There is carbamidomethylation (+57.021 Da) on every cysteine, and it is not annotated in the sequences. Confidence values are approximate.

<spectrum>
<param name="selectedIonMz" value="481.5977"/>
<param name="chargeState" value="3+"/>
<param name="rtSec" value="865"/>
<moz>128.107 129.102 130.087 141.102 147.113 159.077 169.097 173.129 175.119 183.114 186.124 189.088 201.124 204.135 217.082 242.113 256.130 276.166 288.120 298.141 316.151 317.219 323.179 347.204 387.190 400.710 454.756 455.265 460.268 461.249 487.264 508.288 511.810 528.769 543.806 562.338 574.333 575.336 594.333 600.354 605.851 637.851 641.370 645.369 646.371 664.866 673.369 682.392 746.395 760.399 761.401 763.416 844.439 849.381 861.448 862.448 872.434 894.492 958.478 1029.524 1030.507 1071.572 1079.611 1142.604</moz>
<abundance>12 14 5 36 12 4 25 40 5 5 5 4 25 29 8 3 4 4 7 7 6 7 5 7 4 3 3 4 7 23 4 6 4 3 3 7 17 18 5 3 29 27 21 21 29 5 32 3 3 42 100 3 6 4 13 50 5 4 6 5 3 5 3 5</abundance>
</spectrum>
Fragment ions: {"y1-H2O": 129.102, "y1-NH3": 130.087, "a2": 141.102, "y1": 147.113, "b2": 169.097, "y2-H2O": 186.124, "y2": 204.135, "b3": 256.130, "y3": 317.219, "b9^2+": 454.756, "y9-CH4SO^2+": 455.265, "p-CH4SO^3+": 460.268, "y9^2+": 487.264, "y10-CH4SO^2+": 511.810, "y10^2+": 543.806, "y11-CH4SO^2+": 562.338, "y11^2+": 594.333, "y12-CH4SO^2+": 605.851, "y12^2+": 637.851, "y13-CH4SO^2+": 641.370, "y13^2+": 673.369, "y7-CH4SO": 682.392, "y7": 746.395}
Likeliest peptide: PASTIARPNM(ox)ALGK
Match confidence: 99%
Mods: oxidation on M10
Theoretical neutral mass: 1441.7711 Da
Precursor error: +0.1 ppm
Matched intensity: 35%
Bond coverage: 10 of 13
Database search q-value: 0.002
Species: Homo sapiens
Measured neutral mass: 1441.771 Da

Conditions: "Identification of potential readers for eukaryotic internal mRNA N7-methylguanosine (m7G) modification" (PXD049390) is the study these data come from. In terms of species, the sample is from Homo sapiens. Sample details: strain: HepG2; material: cell lysate; extract: biotinylated RNA probe streptavidin pull-down; fraction: gel band 05. The sample was digested using trypsin. Measured on Orbitrap Fusion Lumos.